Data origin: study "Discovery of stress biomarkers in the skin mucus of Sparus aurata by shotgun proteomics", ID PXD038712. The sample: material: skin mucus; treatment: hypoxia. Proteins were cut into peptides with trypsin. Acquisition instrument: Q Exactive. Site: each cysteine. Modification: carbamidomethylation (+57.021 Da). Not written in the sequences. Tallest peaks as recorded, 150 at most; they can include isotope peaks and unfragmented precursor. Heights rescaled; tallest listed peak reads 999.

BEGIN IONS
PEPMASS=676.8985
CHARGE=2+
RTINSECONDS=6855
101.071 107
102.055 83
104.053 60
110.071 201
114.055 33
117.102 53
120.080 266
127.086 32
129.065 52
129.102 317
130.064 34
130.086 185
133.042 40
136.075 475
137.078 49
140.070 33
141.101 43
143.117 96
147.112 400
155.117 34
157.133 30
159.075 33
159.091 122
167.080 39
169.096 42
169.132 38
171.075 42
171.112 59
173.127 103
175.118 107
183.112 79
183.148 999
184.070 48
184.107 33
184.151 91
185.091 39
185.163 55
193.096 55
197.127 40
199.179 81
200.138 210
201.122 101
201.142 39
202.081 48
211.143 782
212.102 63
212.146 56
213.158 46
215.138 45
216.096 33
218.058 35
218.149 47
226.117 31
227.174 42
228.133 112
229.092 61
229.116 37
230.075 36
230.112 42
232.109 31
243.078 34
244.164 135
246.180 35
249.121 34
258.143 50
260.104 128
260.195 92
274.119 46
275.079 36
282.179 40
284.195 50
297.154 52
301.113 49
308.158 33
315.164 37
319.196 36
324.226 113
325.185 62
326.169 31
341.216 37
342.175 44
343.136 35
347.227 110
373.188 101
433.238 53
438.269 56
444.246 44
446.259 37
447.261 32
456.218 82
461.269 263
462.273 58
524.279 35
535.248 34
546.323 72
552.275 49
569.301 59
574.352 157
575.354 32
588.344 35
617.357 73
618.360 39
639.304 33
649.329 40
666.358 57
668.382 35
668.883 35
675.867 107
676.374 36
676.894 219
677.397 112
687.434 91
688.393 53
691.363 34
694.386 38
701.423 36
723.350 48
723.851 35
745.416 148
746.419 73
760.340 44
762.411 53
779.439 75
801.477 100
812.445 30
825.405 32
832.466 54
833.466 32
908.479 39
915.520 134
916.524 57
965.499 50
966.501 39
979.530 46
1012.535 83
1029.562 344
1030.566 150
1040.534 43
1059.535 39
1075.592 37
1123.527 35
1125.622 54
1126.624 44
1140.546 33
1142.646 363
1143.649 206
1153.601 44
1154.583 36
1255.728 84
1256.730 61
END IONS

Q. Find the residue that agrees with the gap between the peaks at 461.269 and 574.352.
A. Gap 113.083: leucine or isoleucine (L/I), residue mass 113.084.

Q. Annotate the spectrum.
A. y1-H2O at 129.102; y1-NH3 at 130.086; y1 at 147.112; int SL-CO at 173.127; int SL-H2O at 183.112; a2 at 183.148; int NS-H2O at 184.070; a2 iso1 at 184.151; int LL-CO at 199.179; int LN-CO at 200.138; int SL at 201.122; int LN-CO iso1 at 201.142; int NS at 202.081; b2 at 211.143; b2 iso1 at 212.146; int LL at 227.174; int LN at 228.133; int NN at 229.092; y2 at 260.195; int INS-H2O at 297.154; int INS at 315.164; b3 at 324.226; int LLN at 341.216; int LNN at 342.175; int NNN at 343.136; y3 at 347.227; b4 at 438.269; y4-NH3 at 444.246; int LNNN at 456.218; y4 at 461.269; y4 iso1 at 462.273; y5 at 574.352; y5 iso1 at 575.354; b6-NH3 at 649.329; b6 at 666.358; prec-NH3++ at 668.382; prec-NH3++ iso1 at 668.883; prec++ at 676.894; prec++ iso1 at 677.397; y6 at 687.434; b7-NH3 at 762.411; b7 at 779.439; y7 at 801.477; y8 at 915.520; y8 iso1 at 916.524; y9-NH3 at 1012.535; y9 at 1029.562; y9 iso1 at 1030.566; b10-H2O at 1075.592; y10-NH3 at 1125.622; y10-NH3 iso1 at 1126.624; y10 at 1142.646; y10 iso1 at 1143.649; y11 at 1255.728; y11 iso1 at 1256.730

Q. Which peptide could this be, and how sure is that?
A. PLLNNNLINSLK
Confidence: 99%

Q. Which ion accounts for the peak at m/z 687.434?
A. The ion y6 gives the peak at m/z 687.434; it corresponds to the last 6 residues (LINSLK), charge 1+.